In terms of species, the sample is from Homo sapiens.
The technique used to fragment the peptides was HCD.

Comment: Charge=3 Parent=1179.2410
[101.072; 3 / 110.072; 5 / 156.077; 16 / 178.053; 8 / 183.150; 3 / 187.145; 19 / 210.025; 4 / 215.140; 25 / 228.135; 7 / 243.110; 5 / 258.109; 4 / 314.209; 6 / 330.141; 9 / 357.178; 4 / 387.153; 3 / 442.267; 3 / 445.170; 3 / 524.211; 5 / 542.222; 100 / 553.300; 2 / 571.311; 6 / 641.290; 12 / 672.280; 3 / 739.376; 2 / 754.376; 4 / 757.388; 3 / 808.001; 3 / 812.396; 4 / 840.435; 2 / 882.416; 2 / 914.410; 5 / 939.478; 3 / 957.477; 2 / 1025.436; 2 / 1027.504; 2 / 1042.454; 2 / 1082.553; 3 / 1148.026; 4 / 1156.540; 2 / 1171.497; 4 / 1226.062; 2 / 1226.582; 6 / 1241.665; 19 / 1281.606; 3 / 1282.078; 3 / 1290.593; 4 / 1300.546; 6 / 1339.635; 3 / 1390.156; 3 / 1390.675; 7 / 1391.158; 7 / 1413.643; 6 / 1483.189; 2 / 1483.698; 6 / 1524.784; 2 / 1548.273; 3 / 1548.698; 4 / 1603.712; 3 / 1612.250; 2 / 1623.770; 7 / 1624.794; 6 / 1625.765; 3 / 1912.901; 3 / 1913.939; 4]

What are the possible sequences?
- TLVQEWTVQRPGQTC(+57.02)QPILEEQC(+57.02)LVPDSSH (99%)

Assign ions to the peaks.
y5: 542.222
b2: 215.140
a2: 187.145
b10: 1241.665
y1: 156.077
y6: 641.290
y3: 330.141
y14: 1623.770
VQ internal: 228.135
y25++ isotope: 1483.698
b5: 571.311
y12: 1413.643
b3: 314.209
y11: 1300.546
imm. H: 110.072
y8: 914.410
y2: 243.110
y5-H2O: 524.211
y20++: 1148.026
y10: 1171.497
QE internal: 258.109
y7: 754.376
y14++: 812.396
VQE internal: 357.178
y22-NH3++: 1281.606
EEQ internal: 387.153
imm. Q: 101.072
b4: 442.267
y23++: 1339.635
b6: 757.388
y4: 445.170
PGQTC(+57.02)Q internal: 672.280
y24++: 1390.156
y21++: 1226.062
y9: 1042.454
y25++: 1483.189
b6-H2O: 739.376
b5-H2O: 553.300
b7-H2O: 840.435
y9-NH3: 1025.436

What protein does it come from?
von Willebrand factor (VWF, P04275), residues 2109 to 2138.

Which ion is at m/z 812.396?
m/z 812.396 is labelled y14++, which refers to the last 14 residues (PILEEQCLVPDSSH), charge 2+.

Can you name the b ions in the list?
b2, b3, b4, b5, b6 and b10.

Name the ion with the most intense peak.
The ion at m/z 542.222 is y5, corresponding to the last 5 residues (PDSSH), charge 1+.